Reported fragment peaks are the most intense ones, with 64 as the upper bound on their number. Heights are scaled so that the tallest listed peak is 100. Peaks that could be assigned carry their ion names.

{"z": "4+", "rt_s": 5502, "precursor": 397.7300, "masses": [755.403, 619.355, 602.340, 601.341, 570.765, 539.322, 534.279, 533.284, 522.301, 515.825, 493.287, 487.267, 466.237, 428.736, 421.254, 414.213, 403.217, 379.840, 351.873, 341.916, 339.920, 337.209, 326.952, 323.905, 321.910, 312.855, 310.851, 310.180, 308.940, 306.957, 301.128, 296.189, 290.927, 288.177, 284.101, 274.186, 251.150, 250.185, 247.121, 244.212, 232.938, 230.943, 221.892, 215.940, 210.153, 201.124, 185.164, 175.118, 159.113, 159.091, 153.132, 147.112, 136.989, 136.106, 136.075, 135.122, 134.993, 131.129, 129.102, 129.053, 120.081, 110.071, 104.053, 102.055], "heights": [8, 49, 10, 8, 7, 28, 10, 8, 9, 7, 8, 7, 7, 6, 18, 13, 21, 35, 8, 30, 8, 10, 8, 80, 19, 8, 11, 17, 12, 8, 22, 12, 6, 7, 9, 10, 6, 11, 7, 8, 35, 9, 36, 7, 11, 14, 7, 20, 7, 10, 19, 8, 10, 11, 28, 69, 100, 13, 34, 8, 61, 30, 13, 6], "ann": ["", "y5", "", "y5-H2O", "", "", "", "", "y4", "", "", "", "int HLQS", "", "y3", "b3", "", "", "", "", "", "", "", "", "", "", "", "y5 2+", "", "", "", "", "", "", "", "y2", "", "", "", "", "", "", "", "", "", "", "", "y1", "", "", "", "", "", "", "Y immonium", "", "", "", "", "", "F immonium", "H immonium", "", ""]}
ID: IYHLQSKVPTFVR
Assignment confidence: 0.99
Chemical formula: C75H118N20O18 | Precursor error: -1.5 ppm | Explained intensity: 24% | Neutral mass: 1586.891 Da

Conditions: The analysed material came from Homo sapiens. Proteomic profiling of the brain-metastatic breast cancer cell line 231-BR, looking for biomarkers and therapeutic targets of brain metastasis. The runs appear to be fractions or samples (S1-S4) with replicate injections. Proteolysis was carried out with trypsin. Tandem mass spectra were obtained by HCD.